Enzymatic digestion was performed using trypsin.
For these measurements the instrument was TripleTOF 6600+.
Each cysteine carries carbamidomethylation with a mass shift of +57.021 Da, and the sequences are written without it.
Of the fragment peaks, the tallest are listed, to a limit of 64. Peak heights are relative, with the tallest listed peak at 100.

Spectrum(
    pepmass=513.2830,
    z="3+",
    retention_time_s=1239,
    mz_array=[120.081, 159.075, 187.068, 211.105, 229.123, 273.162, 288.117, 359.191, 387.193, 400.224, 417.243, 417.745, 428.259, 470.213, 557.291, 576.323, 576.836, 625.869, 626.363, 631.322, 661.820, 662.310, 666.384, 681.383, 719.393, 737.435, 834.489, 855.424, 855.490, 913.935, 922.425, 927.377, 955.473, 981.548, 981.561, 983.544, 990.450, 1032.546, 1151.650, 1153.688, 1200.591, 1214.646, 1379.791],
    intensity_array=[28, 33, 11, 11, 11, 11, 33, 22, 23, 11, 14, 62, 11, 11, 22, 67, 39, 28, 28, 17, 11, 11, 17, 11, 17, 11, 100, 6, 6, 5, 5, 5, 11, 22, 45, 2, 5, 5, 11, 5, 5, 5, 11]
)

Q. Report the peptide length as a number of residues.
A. 14 amino acid residues.

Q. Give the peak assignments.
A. 120.081 (immonium F); 159.075 (b2); 288.117 (b3); 359.191 (a4); 387.193 (b4); 417.745 (y7^2); 557.291 (b6); 576.323 (y10^2); 625.869 (y11^2); 666.384 (y5); 681.383 (y12-H2O^2); 737.435 (y6); 834.489 (y7); 955.473 (b10-H2O); 981.548 (y8); 1151.650 (y10); 1379.791 (y12)

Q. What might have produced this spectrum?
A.
1. TGEVGLFPATYVKR, probability 0.99

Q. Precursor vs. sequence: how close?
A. Against the calculated m/z of 513.2840, the error is -1.9 ppm.

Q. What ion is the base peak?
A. The signal at m/z 834.489 corresponds to y7, namely the last 7 residues (PATYVKR), charge 1+.